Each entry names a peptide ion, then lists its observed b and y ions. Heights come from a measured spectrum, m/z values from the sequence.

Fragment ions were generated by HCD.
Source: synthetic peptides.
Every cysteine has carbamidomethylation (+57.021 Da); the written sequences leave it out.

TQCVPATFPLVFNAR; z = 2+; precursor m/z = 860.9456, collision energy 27
'230.114','22' "b2"
'360.199','1' "y3"
'390.144','32' "b3"
'489.213','14' "b4"
'507.267','4' "y4"
'606.336','1' "y5"
'616.843','8' "y11^2+"
'666.377','2' "y12^2+"
'816.473','13' "y7"
'905.419','1' "b8"
'963.541','6' "y8"
'1064.589','5' "y9"
'1135.626','3' "y10"
'1232.679','100' "y11"
'1331.747','6' "y12"
'1491.778','6' "y13"

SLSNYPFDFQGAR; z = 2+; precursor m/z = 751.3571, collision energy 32
'175.119','3' "y1"
'201.123','16' "b2"
'288.155','4' "b3"
'303.178','4' "y3"
'402.198','4' "b4"
'431.236','3' "y4"
'469.230','10' "y8^2+"
'550.762','3' "y9^2+"
'565.262','9' "b5"
'578.305','16' "y5"
'693.331','7' "y6"
'840.400','9' "y7"
'937.453','100' "y8"
'1100.516','11' "y9"
'1214.559','5' "y10"
'1301.591','9' "y11"

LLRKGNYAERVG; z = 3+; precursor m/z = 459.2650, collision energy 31
'175.108','8' "y2"
'227.175','4' "b2"
'284.700','3' "b5^2+"
'331.209','9' "y3"
'341.722','6' "b6^2+"
'347.680','4' "y6^2+"
'383.277','2' "b3"
'423.253','9' "b7^2+"
'458.772','53' "b8^2+"
'460.251','66' "y4"
'497.259','5' "y9^2+"
'511.371','5' "b4"
'523.293','5' "b9^2+"
'531.289','100' "y5"
'568.393','6' "b5"
'575.310','38' "y10^2+"
'631.852','82' "y11^2+"
'682.436','15' "b6"
'694.352','28' "y6"
'808.395','3' "y7"
'865.416','3' "y8"

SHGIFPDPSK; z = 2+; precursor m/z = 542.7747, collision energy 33
'147.113','16' "y1"
'225.098','71' "b2"
'234.145','15' "y2"
'282.120','30' "b3"
'331.198','100' "y3"
'395.204','24' "b4"
'446.225','2' "y4"
'499.259','18' "y9^2+"
'543.277','51' "y5"
'690.346','24' "y6"
'754.352','32' "b7"
'803.430','6' "y7"
'860.451','63' "y8"

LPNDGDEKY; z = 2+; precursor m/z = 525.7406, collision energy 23
'182.081','14' "y1"
'211.144','8' "b2"
'310.176','3' "y2"
'325.187','2' "b3"
'420.672','6' "y7^2+"
'435.204','8' "b8^2+"
'439.219','18' "y3"
'440.214','8' "b4"
'469.199','100' "y8^2+"
'611.267','7' "y5"
'612.262','23' "b6"
'726.294','5' "y6"
'741.305','12' "b7"
'840.337','17' "y7"
'869.400','10' "b8"
'937.390','14' "y8"

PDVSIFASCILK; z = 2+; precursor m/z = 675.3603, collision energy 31
'147.113','18' "y1"
'213.087','100' "b2"
'260.197','16' "y2"
'312.155','51' "b3"
'373.281','6' "y3"
'399.187','30' "b4"
'512.271','4' "b5"
'533.312','6' "y4"
'620.344','22' "y5"
'659.340','4' "b6"
'691.381','38' "y6"
'730.377','11' "b7"
'838.449','91' "y7"
'951.533','28' "y8"
'1038.565','61' "y9"
'1137.634','18' "y10"
'1252.661','14' "y11"

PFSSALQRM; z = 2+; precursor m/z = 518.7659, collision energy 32
'150.058','6' "y1"
'245.128','21' "b2"
'332.160','6' "b3"
'434.218','4' "y3"
'444.240','3' "b8^2+"
'490.230','2' "b5"
'547.302','9' "y4"
'618.339','11' "y5"
'705.371','18' "y6"
'792.403','100' "y7"
'939.472','52' "y8"

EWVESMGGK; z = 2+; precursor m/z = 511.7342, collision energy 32
'147.113','6' "y1"
'204.134','12' "y2"
'261.156','46' "y3"
'316.129','11' "b2"
'354.173','9' "y7^2+"
'392.196','23' "y4"
'415.198','1' "b3"
'479.228','79' "y5"
'608.271','100' "y6"
'707.339','75' "y7"
'893.419','2' "y8"

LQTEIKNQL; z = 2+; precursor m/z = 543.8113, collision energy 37
'132.102','11' "y1"
'242.150','100' "b2"
'260.160','7' "y2"
'343.198','12' "b3"
'374.203','17' "y3"
'472.240','6' "b4"
'478.264','11' "b8^2+"
'502.298','65' "y4"
'585.324','3' "b5"
'615.382','26' "y5"
'744.425','7' "y6"
'827.462','5' "b7"
'845.473','16' "y7"
'955.521','2' "b8"

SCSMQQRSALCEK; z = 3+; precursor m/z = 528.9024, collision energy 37
'147.113','39' "y1"
'248.070','35' "b2"
'276.155','22' "y2"
'335.102','7' "b3"
'432.224','8' "y7^2+"
'436.186','40' "y3"
'496.253','16' "y8^2+"
'549.270','11' "y4"
'560.282','38' "y9^2+"
'620.307','5' "y5"
'625.803','47' "y10^2+"
'669.319','100' "y11^2+"
'707.339','12' "y6"
'749.334','11' "y12^2+"
'863.440','8' "y7"
'991.499','12' "y8"
'1119.557','10' "y9"

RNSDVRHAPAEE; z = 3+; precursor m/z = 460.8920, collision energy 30
'148.060','43' "y1"
'277.103','5' "y2"
'348.140','2' "y3"
'364.694','8' "b6^2+"
'433.223','23' "b7^2+"
'445.193','10' "y4"
'454.733','28' "y8^2+"
'468.742','100' "b8^2+"
'473.210','61' "b4"
'516.230','2' "y5"
'517.268','7' "b9^2+"
'552.786','94' "b10^2+"
'617.308','79' "b11^2+"
'728.380','2' "b6"

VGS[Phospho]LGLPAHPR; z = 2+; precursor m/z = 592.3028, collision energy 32
'157.097','2' "b2"
'175.119','3' "y1"
'272.172','15' "y2"
'289.164','7' "y5^2+"
'324.096','4' "b3"
'345.706','3' "y6^2+"
'409.231','5' "y3"
'430.759','2' "y8^2+"
'480.268','4' "y4"
'577.320','100' "y5"
'690.405','11' "y6"
'747.426','40' "y7"
'860.510','6' "y8"

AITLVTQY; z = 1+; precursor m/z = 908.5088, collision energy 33
'182.081','2' "y1"
'185.128','22' "b2"
'286.176','100' "b3"
'310.140','14' "y2"
'399.260','52' "b4"
'411.187','13' "y3"
'498.329','23' "b5"
'510.256','3' "y4"
'599.376','7' "b6"
'727.435','1' "b7"

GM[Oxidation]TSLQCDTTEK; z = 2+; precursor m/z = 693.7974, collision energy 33
'147.113','29' "y1"
'205.064','85' "b2"
'276.155','14' "y2"
'306.112','43' "b3"
'377.203','31' "y3"
'393.144','7' "b4"
'478.251','41' "y4"
'497.729','9' "y8^2+"
'506.228','7' "b5"
'541.245','3' "y9^2+"
'591.769','3' "y10^2+"
'593.278','28' "y5"
'634.286','4' "b6"
'753.308','100' "y6"
'881.367','83' "y7"
'994.451','74' "y8"
'1081.483','83' "y9"
'1182.531','96' "y10"